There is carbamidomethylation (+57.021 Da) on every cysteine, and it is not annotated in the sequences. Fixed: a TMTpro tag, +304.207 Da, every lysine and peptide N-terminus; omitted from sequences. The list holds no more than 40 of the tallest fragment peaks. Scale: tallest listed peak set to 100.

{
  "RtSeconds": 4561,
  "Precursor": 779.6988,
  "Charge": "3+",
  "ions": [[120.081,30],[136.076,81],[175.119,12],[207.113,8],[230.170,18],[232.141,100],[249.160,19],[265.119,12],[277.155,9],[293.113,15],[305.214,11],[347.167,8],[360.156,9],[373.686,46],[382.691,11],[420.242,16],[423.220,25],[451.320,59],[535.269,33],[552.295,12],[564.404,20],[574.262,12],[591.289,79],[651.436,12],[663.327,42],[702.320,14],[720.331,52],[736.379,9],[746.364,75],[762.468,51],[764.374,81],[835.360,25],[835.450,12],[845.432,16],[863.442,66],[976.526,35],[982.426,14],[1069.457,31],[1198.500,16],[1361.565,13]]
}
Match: DDQTVLYESFDEPFDGR, probability 99%
Chemical formula: C97[13C]7H150N22[15N]2O37 | Monoisotopic mass: 2336.0769 Da | Precursor mass error: -1.0 ppm | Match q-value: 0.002 | Measured neutral mass: 2336.075 Da | Specificity: one end was not made by the enzyme
Peak assignments: Imm-F at 120.08 | Imm-Y at 136.08 | y1 at 175.12 | y2 at 232.14 | int. LY-CO at 249.16 | int. YE-CO at 265.12 | int. LY at 277.16 | int. YE at 293.11 | intact tag at 305.21 | y3 at 347.17 | int. PFD at 360.16 | b1 at 420.24 | b2 at 535.27 | y5-NH3 at 574.26 | y5 at 591.29 | b3 at 663.33 | y6-H2O at 702.32 | y6 at 720.33 | a4 at 736.38 | b4-H2O at 746.36 | b4 at 764.37 | y7 at 835.36 | a5 at 835.45 | b5-H2O at 845.43 | b5 at 863.44 | b6 at 976.53 | y8 at 982.43 | y9 at 1069.46 | y10 at 1198.50 | y11 at 1361.57

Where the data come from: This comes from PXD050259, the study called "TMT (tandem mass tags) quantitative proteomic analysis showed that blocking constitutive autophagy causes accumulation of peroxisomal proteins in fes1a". The analysed material came from Arabidopsis thaliana. Enzymatic digestion was performed using trypsin. Spectra were recorded on Q Exactive HF using HCD fragmentation.